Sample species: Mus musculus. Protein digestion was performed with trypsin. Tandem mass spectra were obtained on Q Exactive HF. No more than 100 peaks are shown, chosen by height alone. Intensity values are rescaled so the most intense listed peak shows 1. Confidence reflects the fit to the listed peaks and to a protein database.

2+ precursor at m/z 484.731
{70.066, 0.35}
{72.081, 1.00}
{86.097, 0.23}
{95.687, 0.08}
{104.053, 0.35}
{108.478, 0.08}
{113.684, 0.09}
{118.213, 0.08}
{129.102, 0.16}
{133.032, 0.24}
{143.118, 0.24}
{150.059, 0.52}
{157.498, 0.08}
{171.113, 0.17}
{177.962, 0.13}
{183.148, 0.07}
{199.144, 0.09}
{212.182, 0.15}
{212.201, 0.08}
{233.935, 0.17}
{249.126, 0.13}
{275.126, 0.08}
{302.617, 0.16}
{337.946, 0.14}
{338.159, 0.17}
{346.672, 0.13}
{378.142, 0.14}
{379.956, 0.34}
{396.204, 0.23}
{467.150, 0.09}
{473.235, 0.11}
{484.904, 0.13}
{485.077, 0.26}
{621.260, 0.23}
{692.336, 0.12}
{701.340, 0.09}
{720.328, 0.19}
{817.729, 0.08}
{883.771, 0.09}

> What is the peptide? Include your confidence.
{"[Gln->pyro-Glu]-QEHKDVVM": "99%"}

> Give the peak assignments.
y1+ at 150.059; y2+ at 249.126; b3+ at 378.142; b5+ at 621.260; b6+ at 720.328; b5-NH3++ at 302.617; a6+ at 692.336; immonium V at 72.081; immonium M at 104.053

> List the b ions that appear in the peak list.
b3, b5 and b6.

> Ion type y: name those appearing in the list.
y1 and y2.

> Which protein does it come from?
Glial fibrillary acidic protein (Gfap, P03995), residues 423 to 430.